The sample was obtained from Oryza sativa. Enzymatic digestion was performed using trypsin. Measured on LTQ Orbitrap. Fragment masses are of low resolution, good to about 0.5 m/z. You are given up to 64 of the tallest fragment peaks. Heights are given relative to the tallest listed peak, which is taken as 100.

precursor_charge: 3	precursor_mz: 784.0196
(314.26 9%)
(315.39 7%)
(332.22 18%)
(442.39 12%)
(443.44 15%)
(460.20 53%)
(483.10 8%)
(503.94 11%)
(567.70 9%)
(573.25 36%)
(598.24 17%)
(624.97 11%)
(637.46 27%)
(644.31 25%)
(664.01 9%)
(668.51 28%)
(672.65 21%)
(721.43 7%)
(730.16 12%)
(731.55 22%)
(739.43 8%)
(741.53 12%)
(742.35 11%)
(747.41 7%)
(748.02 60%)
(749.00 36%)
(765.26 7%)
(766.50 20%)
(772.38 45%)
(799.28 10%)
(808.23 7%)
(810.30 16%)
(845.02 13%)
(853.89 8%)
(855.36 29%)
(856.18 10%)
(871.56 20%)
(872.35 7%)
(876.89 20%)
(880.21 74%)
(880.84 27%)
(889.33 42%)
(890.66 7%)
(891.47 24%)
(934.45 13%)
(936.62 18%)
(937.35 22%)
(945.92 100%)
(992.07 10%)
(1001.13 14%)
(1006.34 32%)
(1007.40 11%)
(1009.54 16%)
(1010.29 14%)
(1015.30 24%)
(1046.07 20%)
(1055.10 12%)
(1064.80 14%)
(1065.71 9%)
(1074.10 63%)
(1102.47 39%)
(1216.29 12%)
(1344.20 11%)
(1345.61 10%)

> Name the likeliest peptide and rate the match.
LQGALDWAC[+57.0215]SNGADC[+57.0215]SAIQQGK
Chance of being right: 0.99
Not ruled out: nothing close

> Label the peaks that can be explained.
332.22 -> y3; 460.20 -> y4; 483.10 -> b5; 503.94 -> y9^2; 567.70 -> y11^2; 573.25 -> y5; 598.24 -> b6; 624.97 -> y12^2; 637.46 -> b12^2; 644.31 -> y6; 668.51 -> y13^2; 672.65 -> b13^2; 721.43 -> b14-18^2; 730.16 -> b14^2; 739.43 -> y14-18^2; 748.02 -> y14^2; 810.30 -> b15^2; 845.02 -> b16-18^2; 853.89 -> b16^2; 855.36 -> b8; 856.18 -> b8 M+1; 876.89 -> y16^2; 880.21 -> b17-18^2; 889.33 -> b17^2; 891.47 -> y8; 934.45 -> y17^2; 945.92 -> b18^2; 1006.34 -> y9; 1007.40 -> y9 M+1; 1015.30 -> b9; 1046.07 -> y20-18^2; 1055.10 -> y20^2; 1074.10 -> b20^2; 1102.47 -> b10 or b21^2

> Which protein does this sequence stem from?
Beta-1,3-glucanase (OJ1058_A12.142, B9FXP4), residues 389 to 410.